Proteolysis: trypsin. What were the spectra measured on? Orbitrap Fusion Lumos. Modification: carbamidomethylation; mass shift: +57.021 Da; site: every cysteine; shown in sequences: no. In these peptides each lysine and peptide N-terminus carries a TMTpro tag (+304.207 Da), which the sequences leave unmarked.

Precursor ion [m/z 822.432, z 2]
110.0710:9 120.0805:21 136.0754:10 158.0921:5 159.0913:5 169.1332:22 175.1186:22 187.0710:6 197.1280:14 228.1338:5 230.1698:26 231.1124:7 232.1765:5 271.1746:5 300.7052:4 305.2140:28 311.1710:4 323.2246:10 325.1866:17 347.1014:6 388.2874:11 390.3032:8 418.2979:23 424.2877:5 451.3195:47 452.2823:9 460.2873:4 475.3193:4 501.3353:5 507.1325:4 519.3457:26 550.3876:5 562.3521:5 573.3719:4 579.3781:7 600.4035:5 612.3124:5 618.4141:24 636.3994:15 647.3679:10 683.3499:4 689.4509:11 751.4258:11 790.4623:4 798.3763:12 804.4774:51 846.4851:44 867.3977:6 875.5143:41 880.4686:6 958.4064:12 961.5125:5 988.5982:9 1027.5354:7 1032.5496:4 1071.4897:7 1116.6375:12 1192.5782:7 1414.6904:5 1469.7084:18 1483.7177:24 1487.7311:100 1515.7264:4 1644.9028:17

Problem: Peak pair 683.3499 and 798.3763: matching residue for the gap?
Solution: With a residue mass of 115.0269, aspartate (D) matches the gap of 115.0264.

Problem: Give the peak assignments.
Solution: {"846.49": "y7", "305.21": "whole tag", "175.12": "y1", "120.08": "immonium F", "798.38": "b4", "958.41": "b5", "452.28": "b1", "1192.58": "y10", "1071.49": "b6", "612.31": "b2", "158.09": "y1-17", "271.17": "y2-17", "424.29": "a1", "961.51": "y8", "1032.55": "y9", "683.35": "b3", "460.29": "y4", "573.37": "y5"}

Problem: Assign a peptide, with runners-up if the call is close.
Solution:
#1 FCADCIITALR: secure

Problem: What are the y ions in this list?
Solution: y1, y4, y5, y7, y8, y9 and y10.

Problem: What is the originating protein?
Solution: E3 ubiquitin-protein ligase RING2 (Rnf2, Q9CQJ4), residues 71 to 81.

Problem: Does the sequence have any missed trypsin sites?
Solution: None were missed.